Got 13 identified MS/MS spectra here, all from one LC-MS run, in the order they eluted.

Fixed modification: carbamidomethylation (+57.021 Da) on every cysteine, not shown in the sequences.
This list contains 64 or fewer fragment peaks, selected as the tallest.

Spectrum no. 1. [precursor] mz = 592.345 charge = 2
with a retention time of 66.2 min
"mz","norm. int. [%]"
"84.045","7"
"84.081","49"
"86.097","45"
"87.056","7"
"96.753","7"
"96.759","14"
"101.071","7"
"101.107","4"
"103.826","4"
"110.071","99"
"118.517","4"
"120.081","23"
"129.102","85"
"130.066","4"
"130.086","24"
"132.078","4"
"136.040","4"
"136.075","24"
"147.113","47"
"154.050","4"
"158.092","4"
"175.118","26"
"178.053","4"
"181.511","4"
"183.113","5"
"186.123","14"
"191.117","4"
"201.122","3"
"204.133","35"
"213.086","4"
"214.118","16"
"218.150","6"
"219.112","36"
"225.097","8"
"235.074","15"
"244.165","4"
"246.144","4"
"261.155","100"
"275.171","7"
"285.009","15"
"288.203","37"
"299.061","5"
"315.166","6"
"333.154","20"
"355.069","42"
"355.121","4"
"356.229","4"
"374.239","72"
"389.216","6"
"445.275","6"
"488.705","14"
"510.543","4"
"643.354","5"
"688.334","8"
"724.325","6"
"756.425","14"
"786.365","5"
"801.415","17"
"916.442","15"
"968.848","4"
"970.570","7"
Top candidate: VNTLIRPDGAK (prob. 0.99)
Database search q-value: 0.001
Fragment ions: 84.081 -> Imm-K-NH3; 86.097 -> Imm-L/I; 87.056 -> Imm-N; 101.107 -> Imm-K; 129.102 -> y1-H2O; 130.086 -> y1-NH3; 147.113 -> y1; 186.123 -> a2; 201.122 -> y2-NH3; 214.118 -> b2; 218.150 -> y2; 275.171 -> y3; 315.166 -> b3; 643.354 -> y6; 970.570 -> y9

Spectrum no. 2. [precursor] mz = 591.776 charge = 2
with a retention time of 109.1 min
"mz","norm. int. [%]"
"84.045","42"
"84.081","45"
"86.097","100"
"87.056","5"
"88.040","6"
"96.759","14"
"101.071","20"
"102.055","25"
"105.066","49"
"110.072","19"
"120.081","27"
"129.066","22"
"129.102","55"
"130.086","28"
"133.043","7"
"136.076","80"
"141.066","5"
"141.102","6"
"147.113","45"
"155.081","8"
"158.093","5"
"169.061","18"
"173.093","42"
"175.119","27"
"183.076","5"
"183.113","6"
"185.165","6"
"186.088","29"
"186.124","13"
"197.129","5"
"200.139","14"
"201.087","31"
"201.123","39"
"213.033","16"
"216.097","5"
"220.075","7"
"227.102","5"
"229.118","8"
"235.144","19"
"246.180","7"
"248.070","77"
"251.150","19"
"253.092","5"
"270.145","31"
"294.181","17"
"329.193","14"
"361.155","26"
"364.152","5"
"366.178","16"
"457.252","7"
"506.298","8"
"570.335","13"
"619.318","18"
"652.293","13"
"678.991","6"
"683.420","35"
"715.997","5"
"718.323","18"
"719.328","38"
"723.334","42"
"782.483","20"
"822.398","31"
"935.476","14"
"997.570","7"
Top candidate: SCIVAGGEDFK (prob. 0.99)
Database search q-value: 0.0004
Fragment ions: 84.045 -> Imm-E-H2O; 84.081 -> Imm-K-NH3; 86.097 -> Imm-L/I; 88.040 -> Imm-D; 102.055 -> Imm-E; 120.081 -> Imm-F; 129.102 -> y1-H2O; 130.086 -> y1-NH3; 133.043 -> Imm-C(cam); 147.113 -> y1; 220.075 -> a2; 248.070 -> b2; 294.181 -> y2; 361.155 -> b3; 652.293 -> y6; 723.334 -> y7; 822.398 -> y8; 935.476 -> y9
Probably mixed in: GQNTVLLQGPR (2+, m/z 591.83): 175.119 -> y1; 186.088 -> b2; 329.193 -> y3; 457.252 -> y4; 570.335 -> y5; 683.420 -> y6; 782.483 -> y7

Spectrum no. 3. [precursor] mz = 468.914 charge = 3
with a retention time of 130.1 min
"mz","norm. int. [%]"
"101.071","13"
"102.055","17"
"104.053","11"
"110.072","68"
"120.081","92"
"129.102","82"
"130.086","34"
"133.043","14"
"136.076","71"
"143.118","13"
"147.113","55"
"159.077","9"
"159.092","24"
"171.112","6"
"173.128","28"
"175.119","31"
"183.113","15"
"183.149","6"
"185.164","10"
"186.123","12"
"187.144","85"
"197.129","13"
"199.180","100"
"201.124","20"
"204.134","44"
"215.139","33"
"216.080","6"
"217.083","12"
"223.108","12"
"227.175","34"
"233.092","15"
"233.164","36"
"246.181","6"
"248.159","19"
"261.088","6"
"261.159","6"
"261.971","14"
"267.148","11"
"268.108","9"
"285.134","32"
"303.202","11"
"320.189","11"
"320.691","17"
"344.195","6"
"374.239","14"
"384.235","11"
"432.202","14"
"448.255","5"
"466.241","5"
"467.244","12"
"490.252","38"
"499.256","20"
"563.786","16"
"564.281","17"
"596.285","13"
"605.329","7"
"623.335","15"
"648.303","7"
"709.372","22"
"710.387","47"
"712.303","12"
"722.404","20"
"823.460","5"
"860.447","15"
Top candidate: IFFHTDAAQAVGK (prob. 0.99)
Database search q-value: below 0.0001
Fragment ions: 101.071 -> Imm-Q; 110.072 -> Imm-H; 120.081 -> Imm-F; 129.102 -> y1-H2O; 130.086 -> y1-NH3; 147.113 -> y1; 186.123 -> y2-H2O; 204.134 -> y2; 233.164 -> a2; 261.159 -> b2; 303.202 -> y3; 374.239 -> y4; 432.202 -> int. FFH; 490.252 -> y10-H2O^2; 499.256 -> y10^2; 563.786 -> y11-H2O^2; 564.281 -> y11-NH3^2; 860.447 -> y9

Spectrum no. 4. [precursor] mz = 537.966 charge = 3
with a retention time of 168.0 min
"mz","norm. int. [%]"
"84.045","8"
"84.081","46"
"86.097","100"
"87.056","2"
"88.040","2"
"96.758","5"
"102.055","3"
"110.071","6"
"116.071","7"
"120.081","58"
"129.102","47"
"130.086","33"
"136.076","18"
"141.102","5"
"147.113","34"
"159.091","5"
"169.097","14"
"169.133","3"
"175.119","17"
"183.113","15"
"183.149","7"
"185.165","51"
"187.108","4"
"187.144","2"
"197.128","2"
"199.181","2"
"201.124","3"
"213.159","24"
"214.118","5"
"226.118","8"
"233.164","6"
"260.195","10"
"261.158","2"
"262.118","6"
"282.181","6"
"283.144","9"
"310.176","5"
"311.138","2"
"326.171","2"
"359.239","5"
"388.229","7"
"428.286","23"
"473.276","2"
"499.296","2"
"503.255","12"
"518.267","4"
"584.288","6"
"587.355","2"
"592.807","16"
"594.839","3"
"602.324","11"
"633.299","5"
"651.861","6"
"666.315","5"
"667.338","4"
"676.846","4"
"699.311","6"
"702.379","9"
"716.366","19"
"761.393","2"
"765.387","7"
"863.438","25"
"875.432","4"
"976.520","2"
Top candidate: (pyro)-QVVNKDVFRDPALK (prob. 0.90)
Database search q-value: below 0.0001
Fragment ions: 84.045 -> a1; 84.081 -> Imm-K-NH3; 86.097 -> Imm-L/I; 87.056 -> Imm-N; 88.040 -> Imm-D; 120.081 -> Imm-F; 129.102 -> y1-H2O; 130.086 -> y1-NH3; 141.102 -> int. PA-CO; 147.113 -> y1; 169.097 -> int. PA; 183.113 -> a2; 214.118 -> int. VN; 260.195 -> y2; 282.181 -> a3; 310.176 -> b3; 428.286 -> y4; 473.276 -> y8^2; 584.288 -> b10-NH3^2; 592.807 -> b10^2; 594.839 -> y10^2; 651.861 -> y11^2; 667.338 -> b6; 676.846 -> b12^2
Probably mixed in: VLFNVDNVR (2+, m/z 538.30): 175.119 -> y1; 213.159 -> b2; 388.229 -> y3; 503.255 -> y4; 602.324 -> y5; 716.366 -> y6; 863.438 -> y7; 976.520 -> y8

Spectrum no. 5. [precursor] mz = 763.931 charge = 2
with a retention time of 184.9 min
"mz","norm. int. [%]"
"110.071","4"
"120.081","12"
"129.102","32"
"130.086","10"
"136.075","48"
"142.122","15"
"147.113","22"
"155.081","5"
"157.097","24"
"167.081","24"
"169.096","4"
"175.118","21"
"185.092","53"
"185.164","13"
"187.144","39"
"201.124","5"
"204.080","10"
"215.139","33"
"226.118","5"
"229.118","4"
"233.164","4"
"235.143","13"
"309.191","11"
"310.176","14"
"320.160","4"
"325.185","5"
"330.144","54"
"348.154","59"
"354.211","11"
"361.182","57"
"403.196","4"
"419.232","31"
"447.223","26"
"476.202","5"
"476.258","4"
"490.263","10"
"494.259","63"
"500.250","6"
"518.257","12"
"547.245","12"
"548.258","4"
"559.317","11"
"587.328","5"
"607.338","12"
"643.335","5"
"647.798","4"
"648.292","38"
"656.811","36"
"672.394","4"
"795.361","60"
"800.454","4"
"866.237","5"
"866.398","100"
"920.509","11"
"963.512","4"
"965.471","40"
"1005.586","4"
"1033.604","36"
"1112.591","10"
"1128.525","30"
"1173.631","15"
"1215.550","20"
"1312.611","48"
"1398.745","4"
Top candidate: KGPAPLNLEIPSYK (prob. 0.99)
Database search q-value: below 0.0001
Fragment ions: 129.102 -> y1-H2O; 130.086 -> y1-NH3; 136.075 -> Imm-Y; 147.113 -> y1; 169.096 -> b2-NH3; 226.118 -> int. GPA; 310.176 -> y2; 325.185 -> int. PLN; 330.144 -> int. PSY-H2O; 348.154 -> int. PSY; 354.211 -> b4; 476.258 -> y4-H2O; 494.259 -> y4; 587.328 -> y10^2; 607.338 -> y5; 920.509 -> b9; 963.512 -> y8; 1033.604 -> b10; 1173.631 -> y10; 1398.745 -> y13
Probably mixed in: ITPSYVAFTADGER (2+, m/z 763.88): 175.118 -> y1; 215.139 -> b2; 361.182 -> y3; 547.245 -> y5; 648.292 -> y6; 795.361 -> y7; 866.398 -> y8; 965.471 -> y9; 1128.525 -> y10; 1312.611 -> y12

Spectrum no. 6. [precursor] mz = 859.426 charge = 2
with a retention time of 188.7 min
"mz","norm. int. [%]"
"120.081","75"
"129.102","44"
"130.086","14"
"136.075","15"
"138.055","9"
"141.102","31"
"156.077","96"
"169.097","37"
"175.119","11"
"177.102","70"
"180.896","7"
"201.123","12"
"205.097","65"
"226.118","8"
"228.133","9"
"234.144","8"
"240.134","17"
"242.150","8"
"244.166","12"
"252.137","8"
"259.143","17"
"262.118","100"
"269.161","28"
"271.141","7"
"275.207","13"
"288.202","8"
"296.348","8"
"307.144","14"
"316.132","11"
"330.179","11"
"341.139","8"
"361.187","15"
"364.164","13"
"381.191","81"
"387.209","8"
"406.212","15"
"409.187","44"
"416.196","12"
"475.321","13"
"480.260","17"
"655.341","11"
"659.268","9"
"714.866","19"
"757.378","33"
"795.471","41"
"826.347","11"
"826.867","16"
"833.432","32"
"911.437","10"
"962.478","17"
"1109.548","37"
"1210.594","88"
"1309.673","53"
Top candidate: GFGFVTFENDETVKK (prob. 0.99)
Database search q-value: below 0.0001
Fragment ions: 120.081 -> Imm-F; 129.102 -> y1-H2O; 130.086 -> y1-NH3; 177.102 -> a2; 201.123 -> int. VT; 205.097 -> b2; 262.118 -> b3; 275.207 -> y2; 381.191 -> a4; 409.187 -> b4; 475.321 -> y4; 655.341 -> y11^2; 757.378 -> y13^2; 833.432 -> y7; 962.478 -> y8; 1109.548 -> y9; 1210.594 -> y10; 1309.673 -> y11

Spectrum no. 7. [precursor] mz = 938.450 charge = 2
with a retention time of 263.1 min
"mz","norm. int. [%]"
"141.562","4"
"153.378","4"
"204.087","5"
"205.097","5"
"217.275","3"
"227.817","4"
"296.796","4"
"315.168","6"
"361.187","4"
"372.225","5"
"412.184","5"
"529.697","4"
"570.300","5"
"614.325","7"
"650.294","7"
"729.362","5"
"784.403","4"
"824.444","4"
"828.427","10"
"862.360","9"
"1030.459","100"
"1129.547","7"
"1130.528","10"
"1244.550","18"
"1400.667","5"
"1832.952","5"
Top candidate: GFLGTGVDVPAPDMGTGER (prob. 0.90)
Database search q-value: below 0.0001
Fragment ions: 205.097 -> b2; 315.168 -> int. GTGV; 361.187 -> y3; 614.325 -> b7-H2O; 650.294 -> y6; 729.362 -> b8-H2O; 828.427 -> b9-H2O; 862.360 -> y8; 1030.459 -> y10; 1129.547 -> y11; 1244.550 -> y12; 1400.667 -> y14

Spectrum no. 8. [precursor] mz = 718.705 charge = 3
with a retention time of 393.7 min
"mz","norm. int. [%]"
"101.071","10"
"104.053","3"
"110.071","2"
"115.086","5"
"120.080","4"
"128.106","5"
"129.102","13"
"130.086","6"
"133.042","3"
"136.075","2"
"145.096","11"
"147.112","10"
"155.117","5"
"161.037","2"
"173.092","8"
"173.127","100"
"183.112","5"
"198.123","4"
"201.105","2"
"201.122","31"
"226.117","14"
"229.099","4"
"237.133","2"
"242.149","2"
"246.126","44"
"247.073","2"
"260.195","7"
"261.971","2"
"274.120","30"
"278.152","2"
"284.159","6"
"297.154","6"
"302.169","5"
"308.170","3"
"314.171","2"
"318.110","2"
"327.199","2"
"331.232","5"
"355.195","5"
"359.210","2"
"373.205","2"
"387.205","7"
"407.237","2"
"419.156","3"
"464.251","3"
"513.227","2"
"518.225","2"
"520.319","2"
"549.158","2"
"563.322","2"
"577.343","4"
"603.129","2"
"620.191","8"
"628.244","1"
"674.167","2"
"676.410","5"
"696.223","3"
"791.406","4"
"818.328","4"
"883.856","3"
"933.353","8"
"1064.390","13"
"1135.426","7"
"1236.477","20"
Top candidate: VHAVIGVLQDDTDPMVSVMK (prob. 0.90)
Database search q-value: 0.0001
Fragment ions: 101.071 -> Imm-Q; 104.053 -> Imm-M; 110.071 -> Imm-H; 129.102 -> y1-H2O; 130.086 -> y1-NH3; 147.112 -> y1; 237.133 -> b2; 278.152 -> y2; 308.170 -> b3; 359.210 -> y3-H2O; 387.205 -> y7-H2O^2; 407.237 -> b4; 464.251 -> y4; 520.319 -> b5; 563.322 -> y5; 577.343 -> b6; 676.410 -> b7; 791.406 -> y7

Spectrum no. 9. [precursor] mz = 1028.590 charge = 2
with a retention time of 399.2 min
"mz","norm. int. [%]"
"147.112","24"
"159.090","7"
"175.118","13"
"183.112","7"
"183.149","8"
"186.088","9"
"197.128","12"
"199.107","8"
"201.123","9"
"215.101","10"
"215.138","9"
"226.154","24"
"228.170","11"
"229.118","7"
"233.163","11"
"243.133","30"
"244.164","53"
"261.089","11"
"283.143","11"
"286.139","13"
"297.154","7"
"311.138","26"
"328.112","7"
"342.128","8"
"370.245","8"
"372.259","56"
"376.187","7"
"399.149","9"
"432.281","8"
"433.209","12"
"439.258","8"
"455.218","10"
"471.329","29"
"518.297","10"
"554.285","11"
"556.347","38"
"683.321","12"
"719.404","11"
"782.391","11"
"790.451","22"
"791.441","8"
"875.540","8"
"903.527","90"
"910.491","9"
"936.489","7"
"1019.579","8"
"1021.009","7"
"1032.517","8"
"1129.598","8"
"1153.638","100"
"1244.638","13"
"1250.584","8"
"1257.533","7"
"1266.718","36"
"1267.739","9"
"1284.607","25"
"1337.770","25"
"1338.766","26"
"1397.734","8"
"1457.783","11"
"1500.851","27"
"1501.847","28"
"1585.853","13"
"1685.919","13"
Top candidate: KIGASVYALPEDLVEVKPK (prob. 0.99)
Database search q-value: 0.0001
Fragment ions: 147.112 -> y1; 201.123 -> int. DL-CO; 226.154 -> y2-H2O; 228.170 -> int. VK; 229.118 -> int. DL; 244.164 -> y2; 342.128 -> int. PED; 370.245 -> b4; 372.259 -> y3; 439.258 -> b5-H2O; 471.329 -> y4; 554.285 -> int. PEDLV; 556.347 -> b6; 683.321 -> int. PEDLVE; 719.404 -> b7; 790.451 -> b8; 791.441 -> y14-H2O^2; 903.527 -> b9; 1019.579 -> precursor-H2O^2; 1153.638 -> y10; 1244.638 -> b12; 1266.718 -> y11; 1337.770 -> y12; 1338.766 -> y12 13C; 1500.851 -> y13; 1501.847 -> y13 13C; 1585.853 -> b15

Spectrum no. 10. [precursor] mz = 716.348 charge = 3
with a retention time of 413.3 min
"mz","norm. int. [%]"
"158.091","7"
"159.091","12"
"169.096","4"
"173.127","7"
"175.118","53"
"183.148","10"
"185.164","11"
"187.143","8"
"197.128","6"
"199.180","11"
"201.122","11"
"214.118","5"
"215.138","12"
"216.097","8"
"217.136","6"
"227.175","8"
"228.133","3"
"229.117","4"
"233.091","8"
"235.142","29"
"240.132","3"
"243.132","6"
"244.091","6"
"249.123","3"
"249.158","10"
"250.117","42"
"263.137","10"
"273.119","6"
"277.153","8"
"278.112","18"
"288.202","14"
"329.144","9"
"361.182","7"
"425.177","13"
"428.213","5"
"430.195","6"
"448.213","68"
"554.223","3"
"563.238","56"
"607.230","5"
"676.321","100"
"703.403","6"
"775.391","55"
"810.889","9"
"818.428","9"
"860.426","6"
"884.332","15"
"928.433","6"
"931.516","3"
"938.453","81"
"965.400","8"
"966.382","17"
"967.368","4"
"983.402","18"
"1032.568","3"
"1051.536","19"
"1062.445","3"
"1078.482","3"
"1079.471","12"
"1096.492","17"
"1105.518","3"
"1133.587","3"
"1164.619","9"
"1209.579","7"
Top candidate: NYFENTDVLIYVIDSADR (prob. 0.99)
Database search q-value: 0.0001
Fragment ions: 158.091 -> y1-NH3; 175.118 -> y1; 199.180 -> int. LI-CO; 201.122 -> int. ID-CO; 216.097 -> y4-NH3^2; 227.175 -> int. LI; 229.117 -> int. ID; 235.142 -> int. YV-CO; 244.091 -> int. EN; 249.158 -> int. IY-CO; 250.117 -> a2; 263.137 -> int. YV; 273.119 -> y2-NH3; 277.153 -> int. IY; 278.112 -> b2; 361.182 -> y3; 425.177 -> b3; 448.213 -> y4; 554.223 -> b4; 563.238 -> y5; 676.321 -> y6; 775.391 -> y7; 884.332 -> b7; 938.453 -> y8; 965.400 -> b8-H2O; 966.382 -> b8-NH3; 983.402 -> b8; 1051.536 -> y9; 1078.482 -> b9-H2O; 1079.471 -> b9-NH3; 1096.492 -> b9; 1164.619 -> y10; 1209.579 -> b10

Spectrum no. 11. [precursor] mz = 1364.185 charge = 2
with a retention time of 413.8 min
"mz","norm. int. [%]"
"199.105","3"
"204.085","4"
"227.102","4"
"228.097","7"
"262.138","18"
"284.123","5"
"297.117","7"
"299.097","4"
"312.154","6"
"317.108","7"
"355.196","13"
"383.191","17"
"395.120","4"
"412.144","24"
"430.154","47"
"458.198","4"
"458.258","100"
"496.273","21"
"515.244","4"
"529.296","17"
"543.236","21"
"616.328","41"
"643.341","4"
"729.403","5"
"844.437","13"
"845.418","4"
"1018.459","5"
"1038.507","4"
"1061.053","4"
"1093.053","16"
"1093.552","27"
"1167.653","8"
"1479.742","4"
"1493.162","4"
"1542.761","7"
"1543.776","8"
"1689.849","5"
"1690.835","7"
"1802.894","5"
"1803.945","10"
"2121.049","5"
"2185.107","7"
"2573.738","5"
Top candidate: (ac)-ANSDIPEGVLFGM(ox)GNPLLDISAPVDK (prob. 0.90)
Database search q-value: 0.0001
Fragment ions: 199.105 -> int. PE-CO; 227.102 -> int. PE; 228.097 -> b2; 262.138 -> y2; 284.123 -> int. PEG; 297.117 -> b3-H2O; 299.097 -> int. NSD-H2O; 312.154 -> int. PVD; 317.108 -> int. NSD; 355.196 -> int. SAPV; 383.191 -> int. PEGV; 412.144 -> b4-H2O; 430.154 -> b4; 458.258 -> y4; 496.273 -> int. PEGVL; 515.244 -> a5; 529.296 -> y5; 543.236 -> b5; 616.328 -> y6; 643.341 -> int. PEGVLF; 729.403 -> y7; 844.437 -> y8; 845.418 -> y16^2; 1038.507 -> b10; 1061.053 -> y21-CH4SO^2; 1093.053 -> y21^2; 1093.552 -> y21^2 13C; 1167.653 -> y11; 1542.761 -> y15; 1543.776 -> y15 13C; 1689.849 -> y16; 2185.107 -> y21

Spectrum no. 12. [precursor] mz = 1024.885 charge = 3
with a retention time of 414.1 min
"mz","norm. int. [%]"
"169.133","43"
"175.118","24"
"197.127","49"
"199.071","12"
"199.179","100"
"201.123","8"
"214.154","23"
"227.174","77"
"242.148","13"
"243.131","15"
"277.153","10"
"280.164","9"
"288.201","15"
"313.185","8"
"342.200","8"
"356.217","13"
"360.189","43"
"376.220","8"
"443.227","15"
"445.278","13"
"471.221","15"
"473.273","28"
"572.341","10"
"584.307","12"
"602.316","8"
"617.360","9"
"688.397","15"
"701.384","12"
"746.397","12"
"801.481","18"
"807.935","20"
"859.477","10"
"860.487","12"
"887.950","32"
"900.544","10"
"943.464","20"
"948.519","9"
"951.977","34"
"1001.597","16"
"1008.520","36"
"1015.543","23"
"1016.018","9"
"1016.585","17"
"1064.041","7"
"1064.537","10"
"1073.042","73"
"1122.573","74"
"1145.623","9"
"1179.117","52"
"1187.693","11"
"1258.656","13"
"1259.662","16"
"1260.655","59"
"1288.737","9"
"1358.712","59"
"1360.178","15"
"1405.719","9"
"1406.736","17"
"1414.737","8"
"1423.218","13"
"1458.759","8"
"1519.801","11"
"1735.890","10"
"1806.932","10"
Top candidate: ILVDLSKVQDDEVGDGTTSVTVLASELLR (prob. 0.90); or ILEPVYLVEIQCPENAVGGIYGVLNRR via the M+1 peak (prob. 0.05)
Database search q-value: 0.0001
Fragment ions under the best match: 175.118 -> y1; 199.179 -> a2; 227.174 -> b2; 288.201 -> y2; 356.217 -> int. ELL; 617.360 -> y5; 688.397 -> y6; 801.481 -> y7; 859.477 -> y17^2; 900.544 -> y8; 943.464 -> b18^2; 1001.597 -> y9; 1187.693 -> y11; 1288.737 -> y12; 1414.737 -> y27-H2O^2

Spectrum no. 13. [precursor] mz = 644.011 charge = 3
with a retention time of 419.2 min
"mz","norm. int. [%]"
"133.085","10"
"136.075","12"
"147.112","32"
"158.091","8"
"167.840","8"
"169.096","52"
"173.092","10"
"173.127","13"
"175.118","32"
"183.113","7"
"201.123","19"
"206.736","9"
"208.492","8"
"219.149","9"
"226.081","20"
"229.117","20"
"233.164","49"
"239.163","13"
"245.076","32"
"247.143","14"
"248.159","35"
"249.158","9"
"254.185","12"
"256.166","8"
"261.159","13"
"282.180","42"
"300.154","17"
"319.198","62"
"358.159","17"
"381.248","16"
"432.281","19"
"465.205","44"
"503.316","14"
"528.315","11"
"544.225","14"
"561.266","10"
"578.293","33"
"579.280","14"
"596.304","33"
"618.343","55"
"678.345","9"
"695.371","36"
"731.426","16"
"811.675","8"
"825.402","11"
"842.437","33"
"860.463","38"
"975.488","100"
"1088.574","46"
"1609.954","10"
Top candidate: ENAPAIVFIDEIDAIATK (prob. 0.99)
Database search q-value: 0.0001
Fragment ions: 147.112 -> y1; 169.096 -> int. AP; 173.092 -> int. AT; 201.123 -> int. ID-CO; 219.149 -> int. VF-CO; 226.081 -> b2-H2O; 229.117 -> int. ID; 233.164 -> int. FI-CO; 245.076 -> int. DE; 247.143 -> int. VF; 248.159 -> y2; 256.166 -> int. AIA; 261.159 -> int. FI; 282.180 -> int. PAI; 300.154 -> int. IDA; 319.198 -> y3; 358.159 -> int. IDE; 381.248 -> int. PAIV; 432.281 -> y4; 465.205 -> b5-H2O; 503.316 -> y5; 528.315 -> int. PAIVF; 578.293 -> b6-H2O; 579.280 -> b6-NH3; 596.304 -> b6; 618.343 -> y6; 678.345 -> b7-NH3; 695.371 -> b7; 731.426 -> y7; 825.402 -> b8-NH3; 842.437 -> b8; 860.463 -> y8; 975.488 -> y9; 1088.574 -> y10

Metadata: Taxon: Trichoplax sp. H2. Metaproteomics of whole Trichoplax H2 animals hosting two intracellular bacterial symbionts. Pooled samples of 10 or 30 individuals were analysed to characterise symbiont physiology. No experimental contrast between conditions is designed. The sample: material: whole animals. Proteolysis was carried out with trypsin. Spectra from Q Exactive, fragmentation method HCD.